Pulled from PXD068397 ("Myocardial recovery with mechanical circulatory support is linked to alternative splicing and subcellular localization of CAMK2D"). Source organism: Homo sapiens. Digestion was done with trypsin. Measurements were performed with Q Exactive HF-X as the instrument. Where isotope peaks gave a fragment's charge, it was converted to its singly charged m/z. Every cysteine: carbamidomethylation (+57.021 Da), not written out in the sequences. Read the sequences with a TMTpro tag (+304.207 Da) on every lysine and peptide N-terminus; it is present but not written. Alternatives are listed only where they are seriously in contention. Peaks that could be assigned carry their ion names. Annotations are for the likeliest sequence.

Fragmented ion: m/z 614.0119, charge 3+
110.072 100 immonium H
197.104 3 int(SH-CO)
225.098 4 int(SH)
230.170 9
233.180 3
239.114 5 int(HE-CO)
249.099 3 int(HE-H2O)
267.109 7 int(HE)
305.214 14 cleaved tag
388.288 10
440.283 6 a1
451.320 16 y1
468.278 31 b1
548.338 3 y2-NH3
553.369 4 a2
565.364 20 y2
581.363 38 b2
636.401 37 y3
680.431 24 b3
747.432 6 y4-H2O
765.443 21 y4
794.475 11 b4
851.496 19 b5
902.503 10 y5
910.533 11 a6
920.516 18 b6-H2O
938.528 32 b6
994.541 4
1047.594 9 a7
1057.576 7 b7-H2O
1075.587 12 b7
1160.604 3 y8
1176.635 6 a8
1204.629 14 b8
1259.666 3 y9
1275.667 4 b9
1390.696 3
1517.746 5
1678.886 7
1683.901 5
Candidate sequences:
1) YIVNGSHEANK [0.99]
Modifications: only the fixed ones | Elemental formula: C69[13C]14H132N18[15N]4O24 | Calculated mass: 1839.0136 Da | Precursor mass error: +0.2 ppm | Matched intensity: 92% | Cleavages seen: 10 of 10 | Protein: Eukaryotic translation initiation factor 5 (EIF5, P55010) | Residues: 74-84 | Species: Homo sapiens | Precursor neutral mass: 1839.014 Da